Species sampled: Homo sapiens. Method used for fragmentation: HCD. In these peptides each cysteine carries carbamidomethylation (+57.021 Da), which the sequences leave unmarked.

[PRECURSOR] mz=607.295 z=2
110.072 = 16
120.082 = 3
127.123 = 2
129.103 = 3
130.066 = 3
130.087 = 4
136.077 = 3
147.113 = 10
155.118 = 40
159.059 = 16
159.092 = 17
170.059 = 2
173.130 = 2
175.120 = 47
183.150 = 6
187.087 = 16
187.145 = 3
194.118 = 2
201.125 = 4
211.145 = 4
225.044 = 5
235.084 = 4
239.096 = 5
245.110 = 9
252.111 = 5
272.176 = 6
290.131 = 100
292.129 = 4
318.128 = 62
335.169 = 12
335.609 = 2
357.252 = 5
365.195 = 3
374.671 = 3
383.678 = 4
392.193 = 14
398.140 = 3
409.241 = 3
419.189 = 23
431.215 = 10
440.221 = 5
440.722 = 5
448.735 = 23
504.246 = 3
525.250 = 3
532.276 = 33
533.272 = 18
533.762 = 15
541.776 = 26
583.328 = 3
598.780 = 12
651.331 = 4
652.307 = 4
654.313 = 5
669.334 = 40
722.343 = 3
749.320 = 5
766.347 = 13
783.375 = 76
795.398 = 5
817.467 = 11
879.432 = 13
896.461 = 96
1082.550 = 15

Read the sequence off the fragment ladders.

The precursor is at m/z 607.295, its charge is 2+, and its neutral mass is 1212.575 Da.

From a start of water plus a proton (19.018), the y ions read from the C-terminal end:
y1 175.120: +156.102 = R
y3 419.189: +244.069 = possibly D + E, or M(+15.99) + P (order not shown)
y4 532.276: +113.087 = L/I
y5 669.334: +137.058 = H
y6 783.375: +114.041 = N
y7 896.461: +113.086 = L/I
y8 1082.550: +186.089 = W
Step from the last y ion to MH+: 131.03 = M

b series | from N-terminus | start H+ (1.007):
b2 318.128: +317.121 = possibly M + W (order not shown)
b3 431.215: +113.087 = L/I
b(n) 795.398: +364.183 = a gap, left open
Between the last b ion and the whole peptide (MH+ - H2O): 400.17 = a gap, left open

That gives MWLNHL<244.069>R; these steps do not settle the rest. L stands for leucine or isoleucine, which have the same mass.

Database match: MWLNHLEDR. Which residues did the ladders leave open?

ED accounts for the 244.069 gap (calc. 244.070).
Peptide mass: 1212.571 Da (calculated).

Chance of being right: 99%
Matched peaks:
  290.131 a2
  896.461 y7
  783.375 y6
  318.128 b2
  175.120 y1
  669.334 y5
  532.276 y4
  541.776 y8++
  448.735 y7++
  419.189 y3
  159.092 immonium W
  110.072 immonium H
  1082.550 y8
  392.193 y6++
  879.432 y7-NH3
  766.347 y6-NH3
  598.780 precursor-NH3++
  335.169 y5++
  431.215 b3
  795.398 b6
  440.722 y7-NH3++ M+1
  252.111 int(NH)
  440.221 y7-NH3++
  383.678 y6-NH3++
  652.307 y5-NH3
  651.331 y5-H2O
  365.195 int(LNH)